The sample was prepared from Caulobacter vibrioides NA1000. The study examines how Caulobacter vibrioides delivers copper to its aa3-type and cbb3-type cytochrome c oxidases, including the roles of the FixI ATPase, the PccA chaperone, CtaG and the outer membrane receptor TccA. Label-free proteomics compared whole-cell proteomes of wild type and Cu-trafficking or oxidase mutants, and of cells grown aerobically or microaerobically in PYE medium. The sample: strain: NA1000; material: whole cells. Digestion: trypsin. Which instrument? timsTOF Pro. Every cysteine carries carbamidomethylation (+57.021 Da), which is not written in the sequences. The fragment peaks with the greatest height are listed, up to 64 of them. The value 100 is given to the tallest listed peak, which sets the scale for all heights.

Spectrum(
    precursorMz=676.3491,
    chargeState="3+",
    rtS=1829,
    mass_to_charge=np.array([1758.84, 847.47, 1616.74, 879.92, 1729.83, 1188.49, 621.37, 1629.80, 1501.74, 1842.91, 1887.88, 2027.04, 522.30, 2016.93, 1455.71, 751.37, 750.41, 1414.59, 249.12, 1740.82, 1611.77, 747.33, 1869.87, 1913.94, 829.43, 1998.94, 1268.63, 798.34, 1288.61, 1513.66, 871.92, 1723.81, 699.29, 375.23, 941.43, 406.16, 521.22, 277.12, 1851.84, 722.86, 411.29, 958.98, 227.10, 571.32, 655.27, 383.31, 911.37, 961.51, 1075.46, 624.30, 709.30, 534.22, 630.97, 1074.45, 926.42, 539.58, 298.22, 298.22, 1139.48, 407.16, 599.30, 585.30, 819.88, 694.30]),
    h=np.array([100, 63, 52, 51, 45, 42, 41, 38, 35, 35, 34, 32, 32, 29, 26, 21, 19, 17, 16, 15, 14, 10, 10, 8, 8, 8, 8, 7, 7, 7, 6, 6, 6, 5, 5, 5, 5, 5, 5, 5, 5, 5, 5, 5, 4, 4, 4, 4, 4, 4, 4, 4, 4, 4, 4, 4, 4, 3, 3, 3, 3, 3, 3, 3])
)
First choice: LALICTSARPDTPEQAAGR [0.90]
PTMs: only the fixed ones | Elemental formula: C84H143N27O29S | Calculated mass: 2026.0266 Da | Precursor error: -0.5 ppm | Intensity explained: 20% | Cleavages seen: 7 of 18 | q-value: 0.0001 | Protein match: Alpha/beta hydrolase family protein (CCNA_02851, A0A0H3CD92) | Position in protein: 82-100 | Protein's organism: Caulobacter vibrioides
Fragment ions:
m/z 599.30: y11++
m/z 1268.63: y12+
m/z 1616.74: y15+
m/z 1729.83: y16+
m/z 1842.91: y17+
m/z 1913.94: y18+
m/z 298.22: b3+
m/z 411.29: b4+
m/z 571.32: b5+
m/z 926.42: y9-H2O+
m/z 2027.04: precursor+